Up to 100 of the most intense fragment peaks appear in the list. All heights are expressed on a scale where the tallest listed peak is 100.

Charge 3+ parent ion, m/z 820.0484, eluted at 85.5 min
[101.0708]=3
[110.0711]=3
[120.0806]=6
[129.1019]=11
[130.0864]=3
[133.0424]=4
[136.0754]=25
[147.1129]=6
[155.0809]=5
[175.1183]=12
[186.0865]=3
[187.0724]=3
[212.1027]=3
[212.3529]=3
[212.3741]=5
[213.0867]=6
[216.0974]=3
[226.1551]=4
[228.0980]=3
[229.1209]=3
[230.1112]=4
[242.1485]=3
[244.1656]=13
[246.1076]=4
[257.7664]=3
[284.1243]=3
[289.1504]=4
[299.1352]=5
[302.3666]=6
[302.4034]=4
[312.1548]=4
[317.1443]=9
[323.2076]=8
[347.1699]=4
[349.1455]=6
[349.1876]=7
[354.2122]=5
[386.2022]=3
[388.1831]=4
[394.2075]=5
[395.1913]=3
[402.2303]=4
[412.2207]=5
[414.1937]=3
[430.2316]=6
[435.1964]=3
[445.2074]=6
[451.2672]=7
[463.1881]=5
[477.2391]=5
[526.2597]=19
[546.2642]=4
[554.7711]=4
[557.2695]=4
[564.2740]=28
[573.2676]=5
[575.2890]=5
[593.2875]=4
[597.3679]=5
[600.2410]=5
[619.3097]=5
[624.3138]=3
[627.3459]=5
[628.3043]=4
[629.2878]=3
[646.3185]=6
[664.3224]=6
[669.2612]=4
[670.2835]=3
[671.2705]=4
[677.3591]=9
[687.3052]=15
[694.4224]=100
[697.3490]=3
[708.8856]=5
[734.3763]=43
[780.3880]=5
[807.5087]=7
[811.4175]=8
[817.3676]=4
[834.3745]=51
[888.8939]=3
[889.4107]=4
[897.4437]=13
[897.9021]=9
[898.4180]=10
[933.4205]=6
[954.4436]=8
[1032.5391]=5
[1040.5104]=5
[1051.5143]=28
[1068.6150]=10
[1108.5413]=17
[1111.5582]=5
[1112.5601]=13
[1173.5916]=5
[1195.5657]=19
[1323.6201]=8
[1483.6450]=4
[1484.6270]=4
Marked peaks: 175.12 -> y1, 349.19 -> y3, 477.24 -> y4, 564.27 -> y5, 677.36 -> y6, 734.38 -> y7, 897.44 -> y8, 1051.51 -> y10, 526.26 -> y10^2+, 1108.54 -> y11, 554.77 -> y11^2+, 1195.57 -> y12, 1323.62 -> y14, 1483.65 -> y15, 897.90 -> y18^2+, 933.42 -> y19^2+, 246.11 -> b3, 317.14 -> b4, 430.23 -> b5, 593.29 -> b6, 664.32 -> b7, 546.26 -> y5-H2O, 888.89 -> y18-H2O^2+, 228.10 -> b3-H2O, 299.14 -> b4-H2O, 412.22 -> b5-H2O, 575.29 -> b6-H2O, 646.32 -> b7-H2O, 289.15 -> a4, 402.23 -> a5, 155.08 -> internal GP, 212.10 -> internal GPG, 213.09 -> internal PD, 216.10 -> internal SQ, 230.11 -> internal TGA, 242.15 -> internal GAL, 284.12 -> internal APD, 312.15 -> internal PDV, 386.20 -> internal GISQ, 600.24 -> internal PDVC[+57.0215]GA, 101.07 -> immonium Q, 133.04 -> immonium C(cam), 136.08 -> immonium Y, 889.41 -> y18-H2O^2+ iso1, 898.42 -> y18^2+ iso1, 1484.63 -> y15 iso1
Putative peptide: STGALYAPDVC[+57.0215]GASGPGYGISQSSR (99%)
Formula: C103H160N30O38S | Theoretical neutral mass: 2457.1231 Da | Cleavages seen: 17 of 24 | Organism: Mus musculus | Neutral mass: 2457.123 Da | Order not shown by the fragments: S1-G3, P8-V10, G12-A13, P16-G17

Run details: The study covers Mus musculus and Rattus norvegicus. Sample details: material: brain membrane fraction; treatment: none (input membranes); method: Q Exactive HF-X, HCD top25. The proteins were cleaved with trypsin. The fragmentation method was HCD.